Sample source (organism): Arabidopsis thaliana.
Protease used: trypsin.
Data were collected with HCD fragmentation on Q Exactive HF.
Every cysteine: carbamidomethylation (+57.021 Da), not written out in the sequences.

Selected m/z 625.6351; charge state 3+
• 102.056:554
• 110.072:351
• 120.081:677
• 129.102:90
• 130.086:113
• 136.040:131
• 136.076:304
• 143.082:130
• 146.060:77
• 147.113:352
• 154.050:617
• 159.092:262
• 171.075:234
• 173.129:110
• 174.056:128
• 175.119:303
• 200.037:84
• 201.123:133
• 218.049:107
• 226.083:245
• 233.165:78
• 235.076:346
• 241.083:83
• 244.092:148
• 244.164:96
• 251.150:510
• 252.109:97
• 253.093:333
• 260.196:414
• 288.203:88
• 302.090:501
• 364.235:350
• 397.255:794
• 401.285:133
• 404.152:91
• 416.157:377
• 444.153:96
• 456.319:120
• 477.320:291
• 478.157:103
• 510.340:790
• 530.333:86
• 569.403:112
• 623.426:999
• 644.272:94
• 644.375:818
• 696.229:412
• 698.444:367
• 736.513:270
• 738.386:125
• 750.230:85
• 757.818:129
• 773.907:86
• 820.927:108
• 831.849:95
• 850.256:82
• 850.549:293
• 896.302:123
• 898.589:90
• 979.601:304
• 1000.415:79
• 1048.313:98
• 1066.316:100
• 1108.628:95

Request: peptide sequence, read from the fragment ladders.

For the precursor at m/z 625.6351 in charge state 3+, the neutral mass is 1873.883 Da.

For the y series, read from the C-terminus and start from water plus a proton (19.018):
y1 147.113: +128.095 = K
y2 260.196: +113.083 = L/I
y3 397.255: +137.059 = H
y4 510.340: +113.085 = L/I
y5 623.426: +113.086 = L/I
y6 736.513: +113.087 = L/I
y7 850.549: +114.036 = N
y8 979.601: +129.052 = E
y9 1108.628: +129.027 = E
Mass difference, last y ion to MH+: 766.26 = a gap of unknown composition

b series, read from the N-terminus, beginning at a proton (1.007):
b2 235.076: +234.069 = possibly M(+15.99) + S (order not shown)
b4 478.157: +243.081 = possibly D + Q, or E + N, or G + W (order not shown)
b ion 696.229: +218.072 = possibly A + M(+15.99), or M + S (order not shown)
b ion 896.302: +200.073 = possibly A + E (order not shown)

From b 696.229, y 1108.628 and the neutral mass: 71.04 = A

Combined: (234.069 Da)(243.081 Da)(218.072 Da)AEENLLLHLK. These steps give only the mass of each gap. L = Leu or Ile.

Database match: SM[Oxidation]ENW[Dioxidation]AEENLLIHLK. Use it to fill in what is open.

SM[Oxidation] weighs 234.067, for the gap of 234.069.
EN weighs 243.086, for the gap of 243.081.
W[Dioxidation] weighs 218.069, for the gap of 218.072.
The whole peptide comes to 1873.888 Da, against 1873.883 measured.

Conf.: fairly high, 85%
Labelled peaks: 102.056 (E immonium), 110.072 (H immonium), 129.102 (y(1)-H2O+), 130.086 (y(1)-NH3+), 147.113 (y(1)+), 159.092 (W immonium), 171.075 (b(2)-CH4SO+), 235.076 (b(2)+), 260.196 (y(2)+), 364.235 (LIH internal), 397.255 (y(3)+), 477.320 (LLIH internal), 478.157 (b(4)+), 510.340 (y(4)+), 623.426 (y(5)+), 696.229 (b(5)+), 736.513 (y(6)+), 750.230 (b(6)-NH3+), 820.927 (y(13)++), 850.549 (y(7)+), 896.302 (b(7)+), 979.601 (y(8)+), 1108.628 (y(9)+)